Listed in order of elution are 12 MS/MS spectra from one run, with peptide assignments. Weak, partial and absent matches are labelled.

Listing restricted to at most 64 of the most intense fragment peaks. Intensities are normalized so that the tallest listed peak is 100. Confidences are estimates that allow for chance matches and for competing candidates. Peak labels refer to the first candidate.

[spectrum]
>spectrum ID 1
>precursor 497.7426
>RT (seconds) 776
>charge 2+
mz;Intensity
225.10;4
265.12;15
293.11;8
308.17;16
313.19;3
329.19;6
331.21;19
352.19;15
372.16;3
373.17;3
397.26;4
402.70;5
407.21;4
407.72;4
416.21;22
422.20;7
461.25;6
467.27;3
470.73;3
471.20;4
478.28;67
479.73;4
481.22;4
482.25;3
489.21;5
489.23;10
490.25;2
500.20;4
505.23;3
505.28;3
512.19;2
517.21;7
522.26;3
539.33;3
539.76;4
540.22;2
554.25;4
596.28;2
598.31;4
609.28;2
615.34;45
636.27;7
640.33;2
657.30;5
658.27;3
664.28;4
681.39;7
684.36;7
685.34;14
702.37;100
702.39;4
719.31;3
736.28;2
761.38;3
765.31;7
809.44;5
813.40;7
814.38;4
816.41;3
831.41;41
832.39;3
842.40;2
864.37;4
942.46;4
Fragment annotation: y3 (331.21), y4 (478.28), y5 (615.34), y5++ (308.17), y6 (702.37), y7 (831.41), y7++ (416.21), b2 (293.11), b4 (517.21), b5 (664.28), y4-NH3 (461.25), y5-NH3 (598.31), y6-H2O (684.36), y6-NH3 (685.34), y7-H2O (813.40), y7-NH3 (814.38), y7-H2O++ (407.21), a2 (265.12), a4 (489.21), parent-NH3++ (489.23), internal-SH (225.10)
ID: YESHFGVR
Confidence: 99%

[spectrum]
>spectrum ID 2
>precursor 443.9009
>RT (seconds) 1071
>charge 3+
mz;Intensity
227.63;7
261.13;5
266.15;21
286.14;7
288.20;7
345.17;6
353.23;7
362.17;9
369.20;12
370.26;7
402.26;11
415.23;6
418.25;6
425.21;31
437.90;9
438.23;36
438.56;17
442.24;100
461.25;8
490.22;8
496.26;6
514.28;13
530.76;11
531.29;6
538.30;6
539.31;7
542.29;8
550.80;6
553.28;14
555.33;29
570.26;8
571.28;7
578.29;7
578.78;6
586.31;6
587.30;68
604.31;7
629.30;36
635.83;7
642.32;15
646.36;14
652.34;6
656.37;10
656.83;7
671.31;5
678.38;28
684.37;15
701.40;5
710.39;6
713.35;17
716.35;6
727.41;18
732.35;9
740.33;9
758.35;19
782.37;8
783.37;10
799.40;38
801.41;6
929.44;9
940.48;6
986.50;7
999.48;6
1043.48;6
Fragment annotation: y3 (402.26), y4++ (266.15), y9++ (530.76), y10++ (587.30), b4 (442.24), b5 (555.33), b6 (684.37), b7 (799.40), b9 (999.48), b10++ (578.29), y4-NH3 (514.28), y5-NH3 (629.30), y6-NH3 (758.35), y9-NH3 (1043.48), b4-NH3 (425.21), b5-NH3 (538.30), b7-NH3 (782.37), parent-H2O+++ (437.90), parent-NH3+++ (438.23)
ID: RLGDLEDEARR
Confidence: 99%

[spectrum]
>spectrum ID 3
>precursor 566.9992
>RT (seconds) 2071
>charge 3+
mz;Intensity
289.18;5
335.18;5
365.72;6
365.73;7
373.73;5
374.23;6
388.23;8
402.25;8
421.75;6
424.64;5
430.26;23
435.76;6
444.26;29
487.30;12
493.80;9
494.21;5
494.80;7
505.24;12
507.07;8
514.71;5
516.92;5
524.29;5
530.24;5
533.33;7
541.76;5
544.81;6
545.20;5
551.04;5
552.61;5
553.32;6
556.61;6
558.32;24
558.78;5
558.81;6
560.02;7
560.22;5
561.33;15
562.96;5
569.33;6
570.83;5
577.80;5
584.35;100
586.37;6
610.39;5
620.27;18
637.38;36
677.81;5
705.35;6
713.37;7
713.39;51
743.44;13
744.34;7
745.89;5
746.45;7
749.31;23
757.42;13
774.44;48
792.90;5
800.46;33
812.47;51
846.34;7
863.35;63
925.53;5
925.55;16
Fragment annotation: y4 (487.30), y5 (584.35), y6 (713.39), y7 (812.47), y8 (925.55), y13++ (743.44), y14++ (800.46), b5 (524.29), b6 (637.38), b7 (774.44), b8++ (444.26), b9++ (493.80), b10++ (558.32), b7-NH3 (757.42), a7 (746.45)
ID: VNGRPLHLVEPQALR
Confidence: 99%

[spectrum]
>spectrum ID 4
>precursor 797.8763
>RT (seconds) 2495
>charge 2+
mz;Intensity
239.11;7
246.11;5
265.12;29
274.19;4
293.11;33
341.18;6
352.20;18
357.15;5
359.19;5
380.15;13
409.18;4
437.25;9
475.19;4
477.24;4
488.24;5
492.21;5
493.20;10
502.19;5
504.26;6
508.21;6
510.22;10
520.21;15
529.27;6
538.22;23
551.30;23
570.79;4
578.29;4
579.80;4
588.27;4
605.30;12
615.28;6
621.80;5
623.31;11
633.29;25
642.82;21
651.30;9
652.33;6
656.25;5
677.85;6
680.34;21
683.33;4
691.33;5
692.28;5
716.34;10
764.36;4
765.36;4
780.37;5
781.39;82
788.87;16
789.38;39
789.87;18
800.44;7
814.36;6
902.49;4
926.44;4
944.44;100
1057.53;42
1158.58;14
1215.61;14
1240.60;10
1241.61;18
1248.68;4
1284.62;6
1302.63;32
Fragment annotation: y2 (274.19), y3 (437.25), y4 (551.30), y5 (680.34), y6 (781.39), y7 (944.44), y8 (1057.53), y8++ (529.27), y9 (1158.58), y9++ (579.80), y10 (1215.61), y11 (1302.63), y12++ (716.34), b2 (293.11), b3 (380.15), b5 (538.22), b6 (651.30), b7 (814.36), y6-NH3 (764.36), y7-H2O (926.44), y9-H2O++ (570.79), y11-H2O (1284.62), y11-H2O++ (642.82), b5-H2O (520.21), b6-H2O (633.29), a2 (265.12), a5 (510.22), a6 (623.31), parent-H2O++ (788.87), parent-NH3++ (789.38), internal-SGT (246.11), internal-SGTL (359.19)
ID: YESGTLYTENYVR
Confidence: 99%

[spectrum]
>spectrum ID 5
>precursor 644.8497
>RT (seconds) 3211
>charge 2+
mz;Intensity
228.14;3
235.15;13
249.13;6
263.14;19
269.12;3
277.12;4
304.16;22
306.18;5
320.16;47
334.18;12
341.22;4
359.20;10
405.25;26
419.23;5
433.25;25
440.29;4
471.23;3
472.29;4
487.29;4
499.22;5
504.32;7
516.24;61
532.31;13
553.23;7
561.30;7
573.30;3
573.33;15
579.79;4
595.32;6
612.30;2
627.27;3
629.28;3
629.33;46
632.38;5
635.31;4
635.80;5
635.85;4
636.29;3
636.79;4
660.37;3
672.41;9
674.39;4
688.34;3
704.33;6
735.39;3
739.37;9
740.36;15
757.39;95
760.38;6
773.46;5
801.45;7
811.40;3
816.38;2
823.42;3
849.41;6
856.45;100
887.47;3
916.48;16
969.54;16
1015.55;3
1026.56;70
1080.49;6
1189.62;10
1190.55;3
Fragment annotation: y4 (516.24), y5 (629.33), y6 (757.39), y7 (856.45), y8 (969.54), y9 (1026.56), y10 (1189.62), y10++ (595.32), b2 (263.14), b3 (320.16), b4 (433.25), b5 (532.31), b6 (660.37), b7 (773.46), y4-NH3 (499.22), y5-NH3 (612.30), y6-H2O (739.37), y6-NH3 (740.36), a2 (235.15), a4 (405.25), a5 (504.32), a6 (632.38), parent-H2O++ (635.85), internal-VQ (228.14), internal-YGI (334.18), internal-IVQ (341.22)
ID: VYGIVQLPEDR
Confidence: 40%
Next best: VYGIVQPLEDR (35%)
Two adjacent residues could be the other way round.

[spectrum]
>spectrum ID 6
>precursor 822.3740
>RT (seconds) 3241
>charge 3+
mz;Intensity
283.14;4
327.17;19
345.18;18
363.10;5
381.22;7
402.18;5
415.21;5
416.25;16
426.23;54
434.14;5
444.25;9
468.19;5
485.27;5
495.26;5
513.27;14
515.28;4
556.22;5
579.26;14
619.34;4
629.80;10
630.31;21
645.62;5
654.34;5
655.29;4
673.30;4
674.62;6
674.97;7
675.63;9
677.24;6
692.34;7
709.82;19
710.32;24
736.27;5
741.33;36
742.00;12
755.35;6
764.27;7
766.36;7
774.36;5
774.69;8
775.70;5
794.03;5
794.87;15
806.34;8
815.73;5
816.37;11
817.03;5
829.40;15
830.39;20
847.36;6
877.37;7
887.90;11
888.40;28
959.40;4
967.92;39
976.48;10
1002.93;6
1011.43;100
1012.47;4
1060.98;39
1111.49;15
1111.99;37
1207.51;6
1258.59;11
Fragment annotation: y5 (579.26), y6 (692.34), y7 (829.40), y7++ (415.21), y8 (976.48), y11 (1258.59), y11++ (629.80), y12++ (709.82), y13++ (766.36), y14++ (794.87), y15++ (830.39), y16++ (887.90), y17++ (967.92), y18++ (1011.43), y19++ (1060.98), y20++ (1111.49), y20+++ (741.33), y21+++ (774.36), b4 (345.18), b5 (444.25), b8 (806.34), b9 (877.37), b12 (1207.51), y17-NH3++ (959.40), y18-NH3++ (1002.93), b4-H2O (327.17), b5-H2O (426.23), b6-H2O (513.27), b7-H2O (673.30), a5 (416.25), parent-H2O+++ (816.37), internal-SC(cam)D (363.10), internal-AGLC(cam) (402.18), y12++ iso1 (710.32), y21+++ iso1 (774.69), y20++ iso1 (1111.99)
ID: SGVTVSC(cam)DAGLC(cam)PNAFHLSC(cam)ANK
Confidence: 99%

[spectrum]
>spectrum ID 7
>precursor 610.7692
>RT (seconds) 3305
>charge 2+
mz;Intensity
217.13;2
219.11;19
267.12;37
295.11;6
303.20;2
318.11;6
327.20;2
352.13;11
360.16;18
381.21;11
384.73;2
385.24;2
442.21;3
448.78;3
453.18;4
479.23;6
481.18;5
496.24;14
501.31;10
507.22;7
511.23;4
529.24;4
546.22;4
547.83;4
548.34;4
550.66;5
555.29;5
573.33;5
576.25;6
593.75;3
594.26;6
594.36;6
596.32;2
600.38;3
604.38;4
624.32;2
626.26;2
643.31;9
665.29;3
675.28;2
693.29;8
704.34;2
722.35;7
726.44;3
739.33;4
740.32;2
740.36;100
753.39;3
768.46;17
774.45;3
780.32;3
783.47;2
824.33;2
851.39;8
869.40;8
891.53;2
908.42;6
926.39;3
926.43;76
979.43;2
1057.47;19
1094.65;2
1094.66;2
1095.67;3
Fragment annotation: y3 (381.21), y4 (496.24), y5 (643.31), y6 (740.36), y7 (869.40), y8 (926.43), y9 (1057.47), y9++ (529.24), b2 (295.11), b3 (352.13), b4 (481.18), y6-H2O (722.35), y7-H2O (851.39), y8-H2O (908.42), a2 (267.12), a4 (453.18), internal-MGE (318.11), internal-PFD (360.16), internal-PFDF (507.22), internal-PFDFS (594.26)
ID: YMGEPFDFSK
Confidence: 99%

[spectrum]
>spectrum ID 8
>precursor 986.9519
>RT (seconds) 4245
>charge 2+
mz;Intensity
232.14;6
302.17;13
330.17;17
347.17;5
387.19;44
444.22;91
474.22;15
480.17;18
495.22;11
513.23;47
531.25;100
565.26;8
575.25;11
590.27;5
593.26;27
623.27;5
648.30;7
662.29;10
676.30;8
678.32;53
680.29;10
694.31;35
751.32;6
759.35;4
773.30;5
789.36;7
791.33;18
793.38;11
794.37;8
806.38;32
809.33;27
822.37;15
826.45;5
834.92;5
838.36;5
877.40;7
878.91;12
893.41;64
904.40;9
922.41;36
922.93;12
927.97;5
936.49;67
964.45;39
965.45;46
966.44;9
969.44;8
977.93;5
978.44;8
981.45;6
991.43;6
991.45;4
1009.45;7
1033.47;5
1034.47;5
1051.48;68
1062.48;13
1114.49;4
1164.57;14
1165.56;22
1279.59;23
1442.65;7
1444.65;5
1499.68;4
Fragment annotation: y2 (232.14), y3 (347.17), y4 (444.22), y6 (678.32), y7 (806.38), y8 (893.41), y9 (964.45), y10 (1051.48), y11 (1164.57), y12 (1279.59), y14 (1499.68), y16++ (822.37), y17++ (878.91), b3 (330.17), b4 (387.19), b5 (474.22), b7 (694.31), b8 (809.33), b9 (922.41), b10 (1009.45), b14 (1442.65), y7-NH3 (789.36), y10-H2O (1033.47), b6-H2O (513.23), b7-H2O (676.30), b8-H2O (791.33), b9-H2O (904.40), b11-H2O (1062.48), a3 (302.17), a10 (981.45), parent-H2O++ (977.93), parent-NH3++ (978.44), y9 iso1 (965.45), y10-H2O iso1 (1034.47)
ID: (ac)-SSIGSGYDLSASQFSPDGR
Confidence: 99%

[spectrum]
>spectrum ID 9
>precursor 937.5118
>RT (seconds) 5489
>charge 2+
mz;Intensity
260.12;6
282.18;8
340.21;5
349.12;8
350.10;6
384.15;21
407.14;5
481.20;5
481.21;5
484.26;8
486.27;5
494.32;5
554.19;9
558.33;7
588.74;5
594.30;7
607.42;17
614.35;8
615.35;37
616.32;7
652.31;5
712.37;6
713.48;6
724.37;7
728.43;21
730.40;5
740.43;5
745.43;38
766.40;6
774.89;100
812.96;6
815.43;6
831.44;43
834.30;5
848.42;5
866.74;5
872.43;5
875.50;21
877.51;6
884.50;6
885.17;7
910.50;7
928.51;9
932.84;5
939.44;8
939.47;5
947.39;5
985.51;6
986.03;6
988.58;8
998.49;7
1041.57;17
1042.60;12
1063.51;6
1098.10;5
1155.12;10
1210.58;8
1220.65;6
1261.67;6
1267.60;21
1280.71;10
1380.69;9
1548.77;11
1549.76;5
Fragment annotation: y6 (848.42), y8 (1063.51), y9 (1210.58), y10 (1267.60), y11 (1380.69), y13 (1548.77), y13++ (774.89), y14++ (831.44), b6 (607.42), parent-H2O++ (928.51), internal-PALGF (486.27)
ID: VLLPALGFNTYYFEVK
Confidence: 90%

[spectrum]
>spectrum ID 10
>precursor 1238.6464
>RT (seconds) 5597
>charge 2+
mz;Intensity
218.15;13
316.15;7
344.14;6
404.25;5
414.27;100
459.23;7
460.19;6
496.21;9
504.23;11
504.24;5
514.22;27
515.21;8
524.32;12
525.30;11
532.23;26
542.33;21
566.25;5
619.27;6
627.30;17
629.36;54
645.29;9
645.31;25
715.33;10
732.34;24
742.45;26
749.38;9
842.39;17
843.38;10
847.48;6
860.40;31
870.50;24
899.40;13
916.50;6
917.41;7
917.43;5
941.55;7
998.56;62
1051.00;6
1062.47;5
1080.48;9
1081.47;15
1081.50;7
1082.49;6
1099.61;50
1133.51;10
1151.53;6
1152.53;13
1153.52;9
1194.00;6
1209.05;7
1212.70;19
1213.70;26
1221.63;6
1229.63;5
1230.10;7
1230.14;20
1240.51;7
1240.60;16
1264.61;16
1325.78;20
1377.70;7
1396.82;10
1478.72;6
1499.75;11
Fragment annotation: y2 (218.15), y4 (414.27), y5 (542.33), y6 (629.36), y7 (742.45), y8 (870.50), y9 (941.55), y10 (998.56), y11 (1099.61), y12 (1212.70), y13 (1325.78), y14 (1396.82), y18++ (916.50), b5 (532.23), b6 (645.31), b7 (732.34), b8 (860.40), b9 (917.41), b10 (1080.48), b11 (1151.53), b12 (1264.61), b13 (1377.70), b14 (1478.72), y5-NH3 (525.30), b5-H2O (514.22), b6-H2O (627.30), b8-H2O (842.39), b8-NH3 (843.38), b9-H2O (899.40), b10-H2O (1062.47), b11-H2O (1133.51), a5 (504.23), parent-H2O++ (1229.63), parent-NH3++ (1230.14), y12 iso1 (1213.70)
ID: TDDSILSQGYALLTGAQLSQPVAK
Confidence: 99%

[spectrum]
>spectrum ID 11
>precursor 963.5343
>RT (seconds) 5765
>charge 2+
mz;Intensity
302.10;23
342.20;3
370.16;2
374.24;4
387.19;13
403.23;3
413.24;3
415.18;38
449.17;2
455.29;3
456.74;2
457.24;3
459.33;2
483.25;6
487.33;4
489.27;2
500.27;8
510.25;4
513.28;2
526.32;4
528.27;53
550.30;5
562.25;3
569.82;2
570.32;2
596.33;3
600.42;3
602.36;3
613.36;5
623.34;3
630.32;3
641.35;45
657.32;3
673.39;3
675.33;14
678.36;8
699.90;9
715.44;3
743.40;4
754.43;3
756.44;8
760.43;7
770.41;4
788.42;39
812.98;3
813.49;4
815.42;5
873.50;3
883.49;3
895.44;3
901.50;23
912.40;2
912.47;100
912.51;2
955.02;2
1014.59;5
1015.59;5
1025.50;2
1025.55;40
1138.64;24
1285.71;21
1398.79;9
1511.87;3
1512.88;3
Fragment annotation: y3 (403.23), y4 (550.30), y5 (678.36), y6 (815.42), y7 (912.47), y8 (1025.55), y8++ (513.28), y9 (1138.64), y9++ (569.82), y10 (1285.71), y11 (1398.79), y11++ (699.90), y12 (1511.87), y12++ (756.44), y13++ (812.98), b3 (302.10), b4 (415.18), b5 (528.27), b6 (641.35), b7 (788.42), b8 (901.50), b9 (1014.59), y7-NH3 (895.44), b5-H2O (510.25), b6-H2O (623.34), b7-H2O (770.41), b8-H2O (883.49), a4 (387.19), a5 (500.27), a6 (613.36), a7 (760.43), a8 (873.50), parent-NH3++ (955.02), internal-DIL (342.20), internal-LLF (374.24), internal-ADIL (413.24), internal-DILL (455.29), internal-ILLF (487.33), y13++ iso1 (813.49), b9 iso1 (1015.59), y12 iso1 (1512.88)
ID: DADILLFILPHQFVER
Confidence: 99%

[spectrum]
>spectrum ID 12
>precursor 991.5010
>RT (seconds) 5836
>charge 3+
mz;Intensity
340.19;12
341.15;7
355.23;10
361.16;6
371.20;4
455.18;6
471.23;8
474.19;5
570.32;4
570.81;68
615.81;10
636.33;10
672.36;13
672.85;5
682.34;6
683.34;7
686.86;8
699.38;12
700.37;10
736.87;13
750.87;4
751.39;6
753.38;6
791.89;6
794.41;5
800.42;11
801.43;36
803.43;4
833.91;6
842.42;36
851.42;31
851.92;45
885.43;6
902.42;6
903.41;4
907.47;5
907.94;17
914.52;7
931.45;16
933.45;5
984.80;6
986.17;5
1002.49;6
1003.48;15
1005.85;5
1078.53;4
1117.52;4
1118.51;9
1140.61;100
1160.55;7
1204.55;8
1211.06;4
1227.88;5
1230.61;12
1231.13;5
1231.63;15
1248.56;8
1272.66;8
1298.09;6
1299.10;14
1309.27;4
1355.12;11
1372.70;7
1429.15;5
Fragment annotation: y12 (1372.70), y12++ (686.86), y13++ (750.87), b3 (355.23), b5 (570.32), b6 (699.38), b7 (800.42), b8 (931.45), b9 (1002.49), b10 (1117.52), b11 (1230.61), y19-NH3++ (1078.53), b6-NH3 (682.34)
ID: LLQNTETMADLLEQAM(ox)PELPIEEVTK
Confidence: 90%

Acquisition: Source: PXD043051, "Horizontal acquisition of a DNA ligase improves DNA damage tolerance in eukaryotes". Sample species: Adineta vaga. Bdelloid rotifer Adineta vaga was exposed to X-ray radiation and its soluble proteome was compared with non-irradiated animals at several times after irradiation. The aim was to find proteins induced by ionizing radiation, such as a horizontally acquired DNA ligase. Digest: trypsin. Run on timsTOF Pro.